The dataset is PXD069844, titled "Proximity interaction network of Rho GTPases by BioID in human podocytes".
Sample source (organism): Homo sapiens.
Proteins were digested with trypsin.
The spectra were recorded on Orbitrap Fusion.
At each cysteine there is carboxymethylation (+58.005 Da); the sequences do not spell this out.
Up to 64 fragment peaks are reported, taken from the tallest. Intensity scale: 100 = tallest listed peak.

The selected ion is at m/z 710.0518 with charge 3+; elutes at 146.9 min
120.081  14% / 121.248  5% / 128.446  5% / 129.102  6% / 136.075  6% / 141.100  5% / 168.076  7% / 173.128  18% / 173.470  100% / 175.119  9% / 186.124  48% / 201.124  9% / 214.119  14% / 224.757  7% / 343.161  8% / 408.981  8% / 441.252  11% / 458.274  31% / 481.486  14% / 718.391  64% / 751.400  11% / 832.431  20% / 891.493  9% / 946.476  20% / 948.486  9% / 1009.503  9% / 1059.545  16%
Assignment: NVGGISVIESLLNNPYPSVR
Match confidence: fairly confident, 90%
Other contenders: -
Modified residues: none
Error: +0.5 ppm
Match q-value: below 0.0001
Protein: Armadillo repeat-containing X-linked protein 4 (ARMCX4, Q5H9R4)
Position in protein: 2081-2100
Order taken from the database: N1-V2, G3-I5, S6-V7, I8-L11, P15-Y16, P17-V19
Assigned peaks: 136.075 -> imm. Y; 173.128 -> int IS-CO; 175.119 -> y1; 186.124 -> a2; 201.124 -> int IS; 214.119 -> b2; 441.252 -> b5; 458.274 -> y4; 718.391 -> y6; 751.400 -> y13^2; 832.431 -> y7; 946.476 -> y8; 1059.545 -> y9